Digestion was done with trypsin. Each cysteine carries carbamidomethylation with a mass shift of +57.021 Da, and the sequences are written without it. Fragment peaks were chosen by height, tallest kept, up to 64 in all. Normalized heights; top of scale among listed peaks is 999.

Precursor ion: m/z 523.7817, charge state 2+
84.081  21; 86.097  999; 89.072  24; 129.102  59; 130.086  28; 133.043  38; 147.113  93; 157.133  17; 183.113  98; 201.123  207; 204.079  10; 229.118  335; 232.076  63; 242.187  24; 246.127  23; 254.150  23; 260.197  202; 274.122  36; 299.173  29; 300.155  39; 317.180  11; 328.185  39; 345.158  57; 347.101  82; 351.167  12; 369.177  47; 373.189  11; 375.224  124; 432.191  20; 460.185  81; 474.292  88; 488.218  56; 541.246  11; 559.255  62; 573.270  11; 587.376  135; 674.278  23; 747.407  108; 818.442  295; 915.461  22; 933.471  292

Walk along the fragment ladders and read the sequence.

The precursor's neutral mass is 1045.549 Da, given m/z 523.7817 and charge 2+.

For the y series, read from the C-terminus and start from water plus a proton (19.018):
y1 147.113: +128.095 = K
y2 260.197: +113.084 = L/I
y3 375.224: +115.027 = D
y4 474.292: +99.068 = V
y5 587.376: +113.084 = L/I
y6 747.407: +160.031 = C(+57.02)
y7 818.442: +71.035 = A
y8 933.471: +115.029 = D
Last y -> MH+ (whole peptide): 113.09 = L/I

The b ladder begins at 1.007 (a proton) and is read from the N-terminus:
b2 229.118: +228.111 = a gap that fits D + L/I, or E + V, or M + P (order open)
b3 300.155: +71.037 = A
b4 460.185: +160.030 = C(+57.02)
b5 573.270: +113.085 = L/I

The matching peptide is IDACLVDLK; 1045.548 Da is its calculated mass. The mass differences alone cannot distinguish L from I.

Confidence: 0.99
Explained peaks:
84.081 → imm. K-NH3
86.097 → imm. L/I
129.102 → y1-H2O
130.086 → y1-NH3
133.043 → imm. C(cam)
147.113 → y1
201.123 → a2
204.079 → internal AC-CO
229.118 → b2
232.076 → internal AC
242.187 → y2-H2O
246.127 → internal CL-CO
260.197 → y2
274.122 → internal CL
300.155 → b3
328.185 → internal LVD
345.158 → internal ACL
347.101 → internal DAC
373.189 → internal CLV
375.224 → y3
432.191 → a4
460.185 → b4
474.292 → y4
488.218 → internal CLVD
573.270 → b5
587.376 → y5
747.407 → y6
818.442 → y7
915.461 → y8-H2O
933.471 → y8